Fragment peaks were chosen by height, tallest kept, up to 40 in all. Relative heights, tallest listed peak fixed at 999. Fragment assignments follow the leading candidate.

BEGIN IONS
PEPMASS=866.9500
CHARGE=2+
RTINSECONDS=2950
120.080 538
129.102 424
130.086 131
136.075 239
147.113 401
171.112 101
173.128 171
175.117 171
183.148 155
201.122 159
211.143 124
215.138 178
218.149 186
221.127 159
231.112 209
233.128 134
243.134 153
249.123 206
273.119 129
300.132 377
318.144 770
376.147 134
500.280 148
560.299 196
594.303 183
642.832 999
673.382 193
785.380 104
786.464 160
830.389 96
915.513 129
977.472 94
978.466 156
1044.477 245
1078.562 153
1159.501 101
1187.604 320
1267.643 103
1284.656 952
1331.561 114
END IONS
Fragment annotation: {"120.080": "imm F", "129.102": "y1-H2O", "130.086": "y1-NH3", "147.113": "y1", "183.148": "LP-CO internal", "201.122": "y2-NH3", "211.143": "LP internal", "218.149": "y2", "221.127": "a2", "231.112": "b2-H2O", "249.123": "b2", "318.144": "b3-H2O", "500.280": "y5", "594.303": "y11^2", "642.832": "y12^2", "830.389": "y8", "977.472": "y9", "1187.604": "y11", "1267.643": "y12-NH3", "1284.656": "y12"}
Putative IDs:
1. FTSLPPLFENSPNAAK (99%)
Mods: none | Theoretical neutral mass: 1731.8832 Da | Precursor error: +1.3 ppm | Intensity explained: 66% | Bonds covered: 8 of 15 | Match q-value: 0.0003 | Neutral mass: 1731.885 Da

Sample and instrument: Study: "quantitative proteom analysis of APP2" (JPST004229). The specimen is from Arabidopsis thaliana. Enzyme used for proteolysis: trypsin. Spectra were recorded on Orbitrap Exploris 480 using HCD fragmentation.